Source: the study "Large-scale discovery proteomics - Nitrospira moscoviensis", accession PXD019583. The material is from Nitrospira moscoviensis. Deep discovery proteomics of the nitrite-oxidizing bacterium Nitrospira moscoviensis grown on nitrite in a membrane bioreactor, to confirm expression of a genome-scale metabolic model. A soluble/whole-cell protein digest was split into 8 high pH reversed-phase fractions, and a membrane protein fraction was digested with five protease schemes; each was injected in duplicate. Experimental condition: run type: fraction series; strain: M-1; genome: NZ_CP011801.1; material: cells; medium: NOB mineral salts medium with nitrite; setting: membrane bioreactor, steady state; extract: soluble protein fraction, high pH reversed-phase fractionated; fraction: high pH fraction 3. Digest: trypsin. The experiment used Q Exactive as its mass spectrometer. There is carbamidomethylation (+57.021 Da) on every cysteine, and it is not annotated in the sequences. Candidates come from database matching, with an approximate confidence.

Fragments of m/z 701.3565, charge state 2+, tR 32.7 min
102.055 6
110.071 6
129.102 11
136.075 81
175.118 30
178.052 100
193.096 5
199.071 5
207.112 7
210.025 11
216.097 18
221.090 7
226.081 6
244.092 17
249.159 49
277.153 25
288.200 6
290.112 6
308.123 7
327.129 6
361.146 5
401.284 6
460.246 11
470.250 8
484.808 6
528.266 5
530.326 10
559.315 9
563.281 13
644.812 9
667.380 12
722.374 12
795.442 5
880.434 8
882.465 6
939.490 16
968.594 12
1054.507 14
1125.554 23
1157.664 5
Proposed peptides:
1. LYADGSQHELIR | high, 99%
Theoretical neutral mass: 1400.7048 Da
Intensity explained: 60%
Bonds covered: 11 of 11
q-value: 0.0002
Protein match: 3-oxoacyl-[acyl-carrier-protein] synthase 3 (fabH, A0A0K2G958)
Position in protein: 185-196
Taxon: Nitrospira moscoviensis
Neutral mass: 1400.698 Da
Order not fixed by the main ion series: none
Assignments:
102.055: imm E
110.071: imm H
136.075: imm Y
175.118: y1
216.097: internal SQ
244.092: internal ADG
249.159: a2
277.153: b2
288.200: y2
401.284: y3
470.250: y8^2
530.326: y4
563.281: y10^2
644.812: y11^2
667.380: y5
795.442: y6
882.465: y7
939.490: y8
1054.507: y9
1125.554: y10